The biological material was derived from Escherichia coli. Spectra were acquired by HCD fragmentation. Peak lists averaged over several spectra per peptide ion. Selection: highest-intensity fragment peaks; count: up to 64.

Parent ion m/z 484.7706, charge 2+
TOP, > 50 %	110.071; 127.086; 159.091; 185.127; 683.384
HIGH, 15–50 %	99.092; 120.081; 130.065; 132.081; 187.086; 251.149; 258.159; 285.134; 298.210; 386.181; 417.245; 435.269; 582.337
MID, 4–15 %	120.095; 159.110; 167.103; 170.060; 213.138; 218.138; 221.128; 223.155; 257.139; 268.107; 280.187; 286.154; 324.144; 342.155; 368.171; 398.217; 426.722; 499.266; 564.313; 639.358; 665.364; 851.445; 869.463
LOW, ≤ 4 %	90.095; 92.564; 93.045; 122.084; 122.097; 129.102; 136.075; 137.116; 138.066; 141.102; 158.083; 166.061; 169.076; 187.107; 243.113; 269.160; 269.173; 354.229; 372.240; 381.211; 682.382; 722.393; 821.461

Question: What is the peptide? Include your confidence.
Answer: VWTFHLR[Label:13C(6)15N(4)]
Estimated confidence: 99%

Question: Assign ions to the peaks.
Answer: 683.384 y5, 159.091 imm. W, 110.071 imm. H, 185.127 y1, 298.210 y2, 386.181 int. TFH, 258.159 a2, 582.337 y4, 435.269 y3, 285.134 int. FH, 251.149 int. HL, 120.081 imm. F, 869.463 y6, 223.155 int. HL-28, 426.722 y6-17(2+), 368.171 int. TFH-18, 286.154 b2, 257.139 int. FH-28, 398.217 int. FHL, 499.266 int. TFHL, 851.445 y6-18